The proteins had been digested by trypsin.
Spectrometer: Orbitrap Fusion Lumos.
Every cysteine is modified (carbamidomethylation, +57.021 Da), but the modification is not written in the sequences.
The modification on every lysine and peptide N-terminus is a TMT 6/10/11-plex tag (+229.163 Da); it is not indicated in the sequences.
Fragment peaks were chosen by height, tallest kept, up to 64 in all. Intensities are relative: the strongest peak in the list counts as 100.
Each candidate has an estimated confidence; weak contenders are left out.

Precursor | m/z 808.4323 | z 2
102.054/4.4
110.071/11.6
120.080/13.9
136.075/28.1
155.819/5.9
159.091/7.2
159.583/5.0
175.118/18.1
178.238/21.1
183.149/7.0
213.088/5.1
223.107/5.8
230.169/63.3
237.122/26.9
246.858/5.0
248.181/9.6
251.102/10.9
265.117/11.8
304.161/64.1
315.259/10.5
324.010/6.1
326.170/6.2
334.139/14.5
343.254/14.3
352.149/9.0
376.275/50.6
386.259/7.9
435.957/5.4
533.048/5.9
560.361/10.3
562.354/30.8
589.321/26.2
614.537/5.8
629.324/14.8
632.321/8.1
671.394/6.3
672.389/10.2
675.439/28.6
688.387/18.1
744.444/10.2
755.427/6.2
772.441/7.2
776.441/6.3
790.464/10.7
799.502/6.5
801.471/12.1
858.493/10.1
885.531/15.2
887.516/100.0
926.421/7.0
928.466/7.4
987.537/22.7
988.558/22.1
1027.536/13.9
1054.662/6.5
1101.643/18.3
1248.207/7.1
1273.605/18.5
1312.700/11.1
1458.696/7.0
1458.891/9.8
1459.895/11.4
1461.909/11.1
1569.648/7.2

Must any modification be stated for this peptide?
Yes, as follows: deamidation on N3.

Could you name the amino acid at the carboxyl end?
Residue: arginine (R).

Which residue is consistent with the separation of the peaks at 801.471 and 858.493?
Taking the difference yields 57.022, in agreement with glycine (G), residue mass 57.021.

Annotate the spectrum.
175.118 -> y1+ +R | 304.161 -> y2+ +E | 629.324 -> y5+ +PID | 928.466 -> y8+ +IGE | 1027.536 -> y9+ +V | 1273.605 -> y11+ +MN[Deamidated] | 343.254 -> b1+ +I | 589.321 -> b3+ +MN[Deamidated] | 688.387 -> b4+ +V | 801.471 -> b5+ +I | 858.493 -> b6+ +G | 987.537 -> b7+ +E | 1312.700 -> b10+ +PID | 315.259 -> a1+ | 326.170 -> int(PID) | 102.054 -> imm. E | 230.169 -> tag ion

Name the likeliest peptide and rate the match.
* IMN[Deamidated]VIGEPIDER - 98%

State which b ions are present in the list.
b1, b3, b4, b5, b6, b7 and b10.

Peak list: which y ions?
y1, y2, y5, y8, y9 and y11.

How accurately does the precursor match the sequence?
m/z (calc) = 808.4318; error = +0.6 ppm.